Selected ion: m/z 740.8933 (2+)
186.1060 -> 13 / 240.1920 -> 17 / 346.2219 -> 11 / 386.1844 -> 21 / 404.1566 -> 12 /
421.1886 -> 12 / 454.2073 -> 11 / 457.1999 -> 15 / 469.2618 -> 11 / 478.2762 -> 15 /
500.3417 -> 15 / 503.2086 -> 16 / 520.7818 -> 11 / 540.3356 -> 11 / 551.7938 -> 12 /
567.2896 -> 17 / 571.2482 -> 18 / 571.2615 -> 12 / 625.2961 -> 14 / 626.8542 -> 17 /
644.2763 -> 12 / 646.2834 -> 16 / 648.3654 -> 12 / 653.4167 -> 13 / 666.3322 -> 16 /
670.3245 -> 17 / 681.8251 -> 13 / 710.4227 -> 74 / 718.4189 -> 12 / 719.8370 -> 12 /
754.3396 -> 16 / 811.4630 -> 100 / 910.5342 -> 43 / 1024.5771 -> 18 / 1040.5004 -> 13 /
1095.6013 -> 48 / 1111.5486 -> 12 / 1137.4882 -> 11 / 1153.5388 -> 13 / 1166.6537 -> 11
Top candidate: (+57.02)-GAEAANVTGPGGVPVK 30% or GAE(+57.02)AANVTGPGGVPVK 5%
Positional isomers that this scan does not fully resolve.
Identified fragments (top candidate):
y8 710.42
y9 811.46
y10 910.53
y11 1024.58
y12 1095.60
y13 1166.65
b5 457.20
b6 571.25
b7 670.32
b8-NH3 754.34

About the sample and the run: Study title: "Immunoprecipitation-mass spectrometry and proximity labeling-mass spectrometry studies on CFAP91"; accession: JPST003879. Origin (species): Mus musculus. Conditions of this sample: method: nanoLC-MS/MS, timsTOF Pro. The sample was digested using trypsin.